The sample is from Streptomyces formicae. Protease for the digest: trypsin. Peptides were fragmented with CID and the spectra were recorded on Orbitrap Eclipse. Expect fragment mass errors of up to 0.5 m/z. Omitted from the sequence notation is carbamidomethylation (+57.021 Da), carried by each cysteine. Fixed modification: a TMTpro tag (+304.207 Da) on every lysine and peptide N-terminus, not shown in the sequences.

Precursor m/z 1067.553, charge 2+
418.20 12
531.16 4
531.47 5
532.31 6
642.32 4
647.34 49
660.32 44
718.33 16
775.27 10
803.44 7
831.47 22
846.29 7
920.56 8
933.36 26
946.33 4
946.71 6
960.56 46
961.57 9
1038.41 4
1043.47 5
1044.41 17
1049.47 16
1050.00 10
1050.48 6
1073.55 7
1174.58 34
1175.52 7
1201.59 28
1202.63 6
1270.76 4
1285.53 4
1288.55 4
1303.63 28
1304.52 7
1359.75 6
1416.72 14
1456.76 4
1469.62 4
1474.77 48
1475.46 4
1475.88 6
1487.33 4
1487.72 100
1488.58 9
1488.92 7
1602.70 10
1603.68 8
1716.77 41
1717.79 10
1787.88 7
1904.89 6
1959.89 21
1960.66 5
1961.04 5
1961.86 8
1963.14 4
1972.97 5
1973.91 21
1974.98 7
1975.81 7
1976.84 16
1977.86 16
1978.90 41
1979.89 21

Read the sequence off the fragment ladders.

From precursor m/z 1067.553 and charge 2+, the neutral mass comes to 2133.091 Da.

y series | from C-terminus | start H2O + H+ (19.018):
y 660.32: +641.30 = unidentified residues
y 775.27: +114.95 = D
y 846.29: +71.02 = A
y 933.36: +87.07 = S
y 1174.58: +241.22 = a gap that fits L/I + Q (order open)
y 1303.63: +129.05 = E
y 1416.72: +113.09 = L/I
y 1487.72: +71.00 = A
y 1602.70: +114.98 = D
y 1716.77: +114.07 = N
MH+ exceeds the last y ion by 417.33, corresponding to L/I with the terminal +304.21

In the b series, reading runs from the N-terminus and begins at a proton (1.007):
b2 532.31: +531.30 = a gap that fits A + R, or L/I + N, or Q + V, after taking off the terminal +304.21 (order open)
b3 647.34: +115.03 = D
b4 718.33: +70.99 = A
b5 831.47: +113.14 = L/I
b6 960.56: +129.09 = E
b7 1073.55: +112.99 = L/I
b8 1201.59: +128.04 = Q
b9 1288.55: +86.96 = S
b10 1359.75: +71.20 = A
b11 1474.77: +115.02 = D
b 1787.88: +313.11 = unidentified residues
b 1959.89: +172.01 = a gap that fits A + T, or D + G (order open)
Taking water and the last b ion from MH+ leaves 156.20 = R

The steps fix LNDALELQSAD{313.11}{172.01}R, where a mass stands for residues that they leave open. L = Leu or Ile.

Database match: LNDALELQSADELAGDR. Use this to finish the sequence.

The gap of 313.11 is ELA, calculated 313.164.
The gap of 172.01 is GD, calculated 172.048.
Total: 2133.087 Da calculated, 2133.091 Da from the precursor.

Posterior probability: 0.99
Labelled peaks: 1487.72 [y14] | 647.34 [b3] | 1474.77 [b11] | 960.56 [b6] | 660.32 [y6] | 1716.77 [y16] | 1174.58 [y11] | 1201.59 [b8] | 1303.63 [y12] | 933.36 [y9] | 831.47 [b5] | 1959.89 [b16] | 1044.41 [y10-17] | 718.33 [b4] | 1416.72 [y13] | 418.20 [y4 or b1] | 1602.70 [y15] | 1717.79 [y16+i] | 775.27 [y7] | 961.57 [b6+i] | 1488.58 [y14+i] | 1603.68 [y15+i] | 1175.52 [y11+i] | 1787.88 [b14] | 1304.52 [y12+i] | 1073.55 [b7] | 846.29 [y8] | 803.44 [a5] | 532.31 [b2] | 1202.63 [b8+i] | 1359.75 [b10] | 1043.47 [y10-18] | 1270.76 [b9-18] | 1285.53 [y12-18] | 1469.62 [y14-18] | 1456.76 [b11-18] | 642.32 [y6-18] | 1288.55 [b9]